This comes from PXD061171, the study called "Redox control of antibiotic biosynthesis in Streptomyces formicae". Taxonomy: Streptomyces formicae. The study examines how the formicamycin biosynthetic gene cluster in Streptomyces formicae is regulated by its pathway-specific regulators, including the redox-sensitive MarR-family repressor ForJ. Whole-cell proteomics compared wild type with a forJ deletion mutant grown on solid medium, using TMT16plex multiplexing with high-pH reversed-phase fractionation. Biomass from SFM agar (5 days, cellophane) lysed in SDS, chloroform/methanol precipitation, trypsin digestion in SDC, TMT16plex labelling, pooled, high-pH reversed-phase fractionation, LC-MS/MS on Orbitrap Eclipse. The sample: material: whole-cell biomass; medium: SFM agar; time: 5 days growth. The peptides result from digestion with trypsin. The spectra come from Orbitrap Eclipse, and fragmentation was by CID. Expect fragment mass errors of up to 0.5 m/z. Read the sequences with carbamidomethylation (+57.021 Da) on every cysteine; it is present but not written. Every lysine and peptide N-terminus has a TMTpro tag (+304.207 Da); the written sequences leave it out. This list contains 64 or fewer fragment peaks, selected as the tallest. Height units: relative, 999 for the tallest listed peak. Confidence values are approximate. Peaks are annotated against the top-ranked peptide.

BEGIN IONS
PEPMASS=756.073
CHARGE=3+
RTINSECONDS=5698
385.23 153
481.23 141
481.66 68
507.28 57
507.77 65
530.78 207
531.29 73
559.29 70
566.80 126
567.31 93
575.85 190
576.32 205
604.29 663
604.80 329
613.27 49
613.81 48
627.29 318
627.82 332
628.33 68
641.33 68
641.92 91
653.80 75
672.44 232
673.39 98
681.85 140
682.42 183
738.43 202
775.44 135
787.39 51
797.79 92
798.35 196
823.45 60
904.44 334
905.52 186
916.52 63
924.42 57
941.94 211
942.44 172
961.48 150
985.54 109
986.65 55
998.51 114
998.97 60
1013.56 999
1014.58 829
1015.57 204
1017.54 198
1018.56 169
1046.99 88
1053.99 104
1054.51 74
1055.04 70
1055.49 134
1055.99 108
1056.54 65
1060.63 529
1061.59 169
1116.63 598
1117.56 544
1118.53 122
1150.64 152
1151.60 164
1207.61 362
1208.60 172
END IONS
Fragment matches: 507.77 (y9^2+) | 559.29 (y5) | 566.80 (y10-H2O^2+) | 575.85 (y10^2+) | 627.82 (b8^2+) | 672.44 (y6) | 673.39 (y6 M+1) | 681.85 (y12^2+) | 787.39 (y7) | 798.35 (b11^2+) | 904.44 (b5) | 905.52 (b5 M+1) | 916.52 (y8) | 924.42 (b14-H2O^2+) | 1013.56 (y9) | 1017.54 (b6) | 1046.99 (b16^2+) | 1116.63 (b7) | 1150.64 (y10)
Best match: YSFSDLVHPEDIGTLLR
P(correct): 99%
Alternatives: none close
Mods: only the fixed ones | Elemental formula: C97[13C]7H161N23[15N]2O31 | Theoretical neutral mass: 2265.1966 Da | Protein: GGDEF domain protein (KY5_3684c, A0A291QAQ3) | Observed mass: 2265.197 Da